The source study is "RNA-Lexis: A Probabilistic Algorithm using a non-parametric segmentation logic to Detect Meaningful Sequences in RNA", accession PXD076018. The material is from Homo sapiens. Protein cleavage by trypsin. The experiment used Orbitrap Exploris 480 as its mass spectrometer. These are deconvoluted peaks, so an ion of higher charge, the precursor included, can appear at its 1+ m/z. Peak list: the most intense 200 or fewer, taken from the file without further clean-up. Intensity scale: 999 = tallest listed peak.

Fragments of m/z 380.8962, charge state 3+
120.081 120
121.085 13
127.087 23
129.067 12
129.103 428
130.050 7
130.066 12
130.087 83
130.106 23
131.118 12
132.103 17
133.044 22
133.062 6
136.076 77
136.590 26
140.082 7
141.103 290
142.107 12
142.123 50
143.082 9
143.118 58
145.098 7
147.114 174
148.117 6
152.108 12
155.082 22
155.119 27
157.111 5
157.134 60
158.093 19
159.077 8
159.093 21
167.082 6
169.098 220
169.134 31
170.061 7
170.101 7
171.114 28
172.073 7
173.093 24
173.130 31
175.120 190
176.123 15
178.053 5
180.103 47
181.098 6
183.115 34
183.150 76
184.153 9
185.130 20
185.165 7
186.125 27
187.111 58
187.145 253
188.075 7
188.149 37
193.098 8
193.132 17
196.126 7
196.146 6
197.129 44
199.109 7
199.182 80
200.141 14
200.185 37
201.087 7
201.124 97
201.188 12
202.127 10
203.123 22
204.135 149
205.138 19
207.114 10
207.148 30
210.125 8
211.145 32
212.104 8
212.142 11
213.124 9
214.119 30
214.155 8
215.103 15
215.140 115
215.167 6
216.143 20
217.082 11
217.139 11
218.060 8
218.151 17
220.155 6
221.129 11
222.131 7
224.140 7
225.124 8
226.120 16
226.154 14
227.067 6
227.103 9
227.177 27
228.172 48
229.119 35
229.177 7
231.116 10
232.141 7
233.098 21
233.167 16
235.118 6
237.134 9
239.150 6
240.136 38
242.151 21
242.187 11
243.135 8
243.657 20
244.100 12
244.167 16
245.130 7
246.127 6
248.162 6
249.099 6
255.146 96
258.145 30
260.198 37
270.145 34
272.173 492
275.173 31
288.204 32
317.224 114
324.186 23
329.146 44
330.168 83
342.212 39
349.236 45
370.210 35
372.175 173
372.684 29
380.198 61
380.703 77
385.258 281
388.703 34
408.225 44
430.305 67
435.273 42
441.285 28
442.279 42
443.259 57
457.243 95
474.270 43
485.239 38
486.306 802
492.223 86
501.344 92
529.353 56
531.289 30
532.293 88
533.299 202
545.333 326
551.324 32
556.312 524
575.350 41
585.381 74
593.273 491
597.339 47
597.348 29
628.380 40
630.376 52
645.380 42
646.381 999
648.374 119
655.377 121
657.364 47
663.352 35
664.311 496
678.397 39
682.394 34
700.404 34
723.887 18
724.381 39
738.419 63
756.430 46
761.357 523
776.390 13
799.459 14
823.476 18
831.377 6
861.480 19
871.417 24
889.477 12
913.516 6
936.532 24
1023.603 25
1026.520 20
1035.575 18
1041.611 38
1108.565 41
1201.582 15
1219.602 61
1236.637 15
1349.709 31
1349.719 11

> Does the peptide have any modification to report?
Negative.

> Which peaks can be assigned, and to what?
136.59 (y2^2); 157.11 (y1-H2O); 158.09 (y1-NH3); 175.12 (y1); 176.12 (y1 13C); 193.13 (y3^2); 211.15 (b2-NH3); 212.14 (b5-H2O^2); 214.12 (int. GGV); 228.17 (b2); 229.18 (b2 13C); 243.66 (y4^2); 255.15 (y2-NH3); 270.15 (b6-NH3^2); 272.17 (y2); 329.15 (int. GGVD); 342.21 (b4); 385.26 (y3); 441.29 (b5); 486.31 (y4); 556.31 (b6); 585.38 (y5); 655.38 (b7); 682.39 (y6-H2O); 700.40 (y6); 738.42 (b8-H2O); 756.43 (b8); 913.52 (y9); 1023.60 (y10-H2O); 1041.61 (y10)

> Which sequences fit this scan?
* VKGGVDVTLPR: 99%

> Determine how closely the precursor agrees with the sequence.
The calculated value is m/z 380.8960, and the resulting error is +0.4 ppm.

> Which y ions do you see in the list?
y1, y2, y3, y4, y5, y6, y9 and y10.

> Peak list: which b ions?
b2, b4, b5, b6, b7 and b8.